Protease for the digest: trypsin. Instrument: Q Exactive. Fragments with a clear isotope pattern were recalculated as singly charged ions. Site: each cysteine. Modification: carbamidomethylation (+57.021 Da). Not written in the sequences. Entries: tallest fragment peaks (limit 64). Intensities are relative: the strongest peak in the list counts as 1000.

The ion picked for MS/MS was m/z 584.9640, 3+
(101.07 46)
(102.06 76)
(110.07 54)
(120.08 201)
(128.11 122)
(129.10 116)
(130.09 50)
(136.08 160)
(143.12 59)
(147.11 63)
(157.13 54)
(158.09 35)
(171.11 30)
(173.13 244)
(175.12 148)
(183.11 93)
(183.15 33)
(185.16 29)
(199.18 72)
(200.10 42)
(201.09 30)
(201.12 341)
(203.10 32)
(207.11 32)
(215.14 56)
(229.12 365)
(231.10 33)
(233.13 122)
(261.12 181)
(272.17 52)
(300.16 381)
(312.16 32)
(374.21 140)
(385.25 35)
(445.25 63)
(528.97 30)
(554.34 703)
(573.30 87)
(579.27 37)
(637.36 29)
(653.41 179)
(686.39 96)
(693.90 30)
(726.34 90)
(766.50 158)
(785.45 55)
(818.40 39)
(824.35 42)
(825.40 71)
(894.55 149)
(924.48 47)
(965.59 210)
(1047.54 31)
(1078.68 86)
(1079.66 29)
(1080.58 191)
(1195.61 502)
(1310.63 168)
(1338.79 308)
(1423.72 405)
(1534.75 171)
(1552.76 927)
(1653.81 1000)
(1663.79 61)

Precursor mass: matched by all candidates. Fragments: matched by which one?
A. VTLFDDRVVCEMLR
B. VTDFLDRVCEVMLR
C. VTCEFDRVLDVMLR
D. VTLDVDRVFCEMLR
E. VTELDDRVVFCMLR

E
Count of matched b and y ions: 4 for A, 4 for B, 4 for C, 4 for D and 11 for E.

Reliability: 99%
What each peak is: 102.06 is immonium E, 120.08 is immonium F, 158.09 is y1-NH3, 173.13 is a2, 175.12 is y1, 183.11 is b2-H2O, 201.12 is b2, 203.10 is int. TE-CO, 229.12 is int. LD, 231.10 is int. TE, 312.16 is b3-H2O, 579.27 is y4, 726.34 is y5, 818.40 is y13-H2O²⁺, 924.48 is y7, 1080.58 is y8, 1195.61 is y9, 1310.63 is y10, 1423.72 is y11, 1534.75 is y12-H2O, 1552.76 is y12, 1653.81 is y13